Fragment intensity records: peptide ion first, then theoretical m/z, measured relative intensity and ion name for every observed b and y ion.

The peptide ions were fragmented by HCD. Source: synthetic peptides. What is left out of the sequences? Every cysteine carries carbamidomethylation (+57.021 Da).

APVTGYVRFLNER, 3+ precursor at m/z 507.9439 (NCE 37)
169.097	140	b2
175.119	160	y1
268.166	10	b3
304.162	10	y2
418.204	30	y3
467.267	20	y7^2
531.289	30	y4
548.799	20	y8^2
577.309	210	y9^2
627.833	999	y10^2
677.367	689	y11^2
678.357	230	y5
725.894	150	y12^2

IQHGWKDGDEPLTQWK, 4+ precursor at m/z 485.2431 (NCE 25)
147.113	20	y1
242.150	60	b2
281.653	60	y4^2
333.192	140	y2
346.498	20	b9^3
375.706	20	b6^2
379.209	40	b3
386.721	240	y6^2
389.512	100	b10^3
421.863	360	b11^3
436.230	10	b4
461.251	80	y3
461.730	20	b8^2
493.241	20	b13^3
519.244	170	b9^2
562.298	919	y4
566.274	20	y14^3
583.765	999	b10^2
597.953	20	b15^3
622.310	50	b5
632.291	330	b11^2
675.382	140	y5
688.833	80	b12^2
772.435	70	y6

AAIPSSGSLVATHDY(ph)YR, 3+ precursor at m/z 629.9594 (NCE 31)
143.081	90	b2
175.119	110	y1
256.166	70	b3
467.676	40	y6^2
552.729	40	y8^2
581.212	80	y3
609.271	30	y9^2
652.787	30	y10^2
681.298	110	y11^2
696.239	80	y4
724.814	350	y12^2
768.330	500	y13^2
816.856	999	y14^2
833.298	170	y5
934.345	180	y6
1005.383	290	y7
1104.451	120	y8
1217.535	30	y9

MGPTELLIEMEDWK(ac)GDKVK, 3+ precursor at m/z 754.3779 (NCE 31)
147.113	699	y1
189.069	90	b2
246.181	110	y2
374.276	110	y3
451.758	140	y7^2
509.272	100	y8^2
546.325	490	y5
639.313	140	y10^2
716.430	140	y6
742.380	130	b7
760.377	480	y12^2
816.919	490	y13^2
873.461	999	y14^2
902.509	370	y7
937.982	280	y15^2
988.506	509	y16^2
1017.536	400	y8
1065.543	400	y18^2
1146.579	430	y9
1277.620	390	y10
1406.662	609	y11
1519.746	380	y12

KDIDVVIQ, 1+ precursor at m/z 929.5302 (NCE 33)
147.076	110	y1
244.129	420	b2
260.160	130	y2
357.213	430	b3
359.229	20	y3
472.240	659	b4
571.309	999	b5
670.377	969	b6
783.461	400	b7

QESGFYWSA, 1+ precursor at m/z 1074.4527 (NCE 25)
258.108	182	b2
363.166	236	y3
402.162	109	b4
526.230	272	y4
549.230	636	b5
712.294	963	b6
817.352	236	y7
898.373	999	b7
985.405	418	b8

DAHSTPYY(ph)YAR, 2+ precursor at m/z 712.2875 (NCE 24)
175.119	60	y1
187.071	20	b2
246.156	20	y2
324.130	559	b3
409.219	40	y3
411.162	290	b4
512.210	320	b5
619.255	879	y9^2
652.249	30	y4
654.774	270	y10^2
772.326	10	b7
815.312	30	y5
912.365	999	y6
1013.413	350	y7
1100.445	569	y8
1249.456	30	b10

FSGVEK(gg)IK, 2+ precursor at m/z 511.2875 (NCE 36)
147.113	200	y1
235.108	400	b2
260.197	170	y2
292.129	130	b3
365.727	30	y5^2
391.198	20	b4
437.753	20	y7^2
502.335	549	y3
520.240	10	b5
631.377	839	y4
730.446	270	y5
762.378	10	b6
787.467	999	y6
874.499	909	y7

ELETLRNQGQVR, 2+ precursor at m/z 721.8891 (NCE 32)
175.119	939	y1
243.134	380	b2
274.187	120	y2
372.177	140	b3
402.246	60	y3
429.239	70	y7^2
459.267	250	y4
473.224	100	b4
485.781	120	y8^2
521.270	20	b9^2
536.305	839	y9^2
585.299	20	b10^2
586.308	20	b5
587.326	220	y5
600.826	90	y10^2
634.833	20	b11^2
657.368	999	y11^2
701.369	709	y6
742.409	180	b6
856.452	100	b7
857.470	60	y7
984.511	120	b8
1041.532	140	b9
1169.591	250	b10
1268.659	250	b11

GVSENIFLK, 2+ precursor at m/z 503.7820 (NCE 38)
147.113	735	y1
157.097	735	b2
244.129	118	b3
260.197	646	y2
407.265	999	y3
487.215	44	b5
520.349	250	y4
634.392	397	y5
763.435	132	y6
850.467	838	y7
860.451	29	b8

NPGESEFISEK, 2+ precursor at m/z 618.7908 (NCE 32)
147.113	180	y1
212.103	210	b2
269.124	50	b3
276.155	110	y2
363.187	599	y3
398.167	50	b4
476.271	180	y4
485.199	10	b5
561.769	999	y10^2
614.242	10	b6
623.340	300	y5
752.383	290	y6
761.310	50	b7
839.415	480	y7
968.457	290	y8
1025.479	589	y9
1122.531	50	y10

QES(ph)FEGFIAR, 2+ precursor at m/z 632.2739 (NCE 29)
175.119	180	y1
246.156	280	y2
258.108	120	b2
359.240	290	y3
506.309	100	y4
563.330	999	y5
692.373	539	y6
839.441	190	y7
1006.439	120	y8

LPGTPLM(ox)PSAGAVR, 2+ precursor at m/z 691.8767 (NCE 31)
175.119	140	y1
211.144	250	b2
268.166	100	b3
274.187	10	y2
329.188	20	y7^2
345.224	10	y3
369.213	430	b4
402.246	30	y4
402.705	80	y8^2
466.266	40	b5
473.283	40	y5
507.774	669	y10^2
558.298	170	y11^2
560.315	20	y6
579.350	30	b6
635.335	689	y13^2
657.368	999	y7
726.385	40	b7
804.403	240	y8
917.487	110	y9
1014.540	789	y10
1115.588	40	y11
1172.609	210	y12
1269.662	40	y13